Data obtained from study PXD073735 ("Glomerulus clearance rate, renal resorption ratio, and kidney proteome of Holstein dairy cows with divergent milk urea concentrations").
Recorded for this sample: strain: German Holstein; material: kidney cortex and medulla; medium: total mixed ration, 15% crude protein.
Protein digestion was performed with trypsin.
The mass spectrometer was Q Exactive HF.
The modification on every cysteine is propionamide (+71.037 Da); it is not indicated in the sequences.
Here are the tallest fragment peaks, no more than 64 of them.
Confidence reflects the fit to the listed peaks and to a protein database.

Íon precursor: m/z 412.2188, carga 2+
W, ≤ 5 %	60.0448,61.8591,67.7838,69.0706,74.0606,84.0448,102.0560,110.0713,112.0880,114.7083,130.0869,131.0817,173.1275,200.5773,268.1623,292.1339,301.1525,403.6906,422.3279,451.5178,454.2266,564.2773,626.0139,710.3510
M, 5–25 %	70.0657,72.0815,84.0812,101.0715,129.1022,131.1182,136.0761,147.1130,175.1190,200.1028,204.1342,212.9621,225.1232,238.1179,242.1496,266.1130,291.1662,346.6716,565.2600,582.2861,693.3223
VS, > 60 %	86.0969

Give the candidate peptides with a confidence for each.
IQQYSGK, firm, 99%

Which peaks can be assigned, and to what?
y1 147.1130, y2 204.1342, y3 291.1662, y4 454.2266, y5 582.2861, y6 710.3510, b2 242.1496, y1-H2O 129.1022, y1-NH3 130.0869, y5-H2O 564.2773, y5-NH3 565.2600, y6-NH3 693.3223, y6-H2O 2+ 346.6716, b2-NH3 225.1232, immonium S 60.0448, immonium Q-NH3 84.0448, immonium K-NH3 84.0812, immonium L/I 86.0969, immonium Q 101.0715, immonium Y 136.0761

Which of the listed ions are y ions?
y1, y2, y3, y4, y5 and y6.

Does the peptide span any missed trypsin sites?
There are none.

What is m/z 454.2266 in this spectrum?
m/z 454.2266: y4, the last 4 residues (YSGK), charge 1+.

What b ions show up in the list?
b2.